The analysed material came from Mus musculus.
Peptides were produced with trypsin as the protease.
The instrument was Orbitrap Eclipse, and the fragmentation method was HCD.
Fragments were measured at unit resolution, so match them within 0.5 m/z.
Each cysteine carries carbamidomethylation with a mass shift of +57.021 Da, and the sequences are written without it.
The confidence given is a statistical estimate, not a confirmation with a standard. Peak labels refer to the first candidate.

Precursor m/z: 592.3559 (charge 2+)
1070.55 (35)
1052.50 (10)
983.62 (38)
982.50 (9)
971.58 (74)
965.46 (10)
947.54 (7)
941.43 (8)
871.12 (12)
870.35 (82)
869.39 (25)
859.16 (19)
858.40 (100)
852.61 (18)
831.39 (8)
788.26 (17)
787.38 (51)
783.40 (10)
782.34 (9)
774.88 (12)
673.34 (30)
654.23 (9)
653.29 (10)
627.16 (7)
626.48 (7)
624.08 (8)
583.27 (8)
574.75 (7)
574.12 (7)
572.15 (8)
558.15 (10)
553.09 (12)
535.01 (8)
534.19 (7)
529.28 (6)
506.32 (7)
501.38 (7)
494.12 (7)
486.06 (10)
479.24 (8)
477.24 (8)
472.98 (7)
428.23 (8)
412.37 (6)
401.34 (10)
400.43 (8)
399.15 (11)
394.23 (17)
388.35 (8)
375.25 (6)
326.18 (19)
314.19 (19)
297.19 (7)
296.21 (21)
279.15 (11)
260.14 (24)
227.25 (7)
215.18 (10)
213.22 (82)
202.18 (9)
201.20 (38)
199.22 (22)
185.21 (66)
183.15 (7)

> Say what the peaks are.
260.14: y2
388.35: y3
501.38: y4
558.15: y5
783.40: y7
983.62: y9
1070.55: y10
201.20: b2
401.34: b4
626.48: b6
1052.50: y10-H2O
183.15: b2-H2O
583.27: precursor-H2O^2

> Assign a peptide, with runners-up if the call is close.
LSEAPKGLQLK (99%)

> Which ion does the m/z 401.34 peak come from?
That's b4 at m/z 401.34, in other words the first 4 residues (LSEA), charge 1+.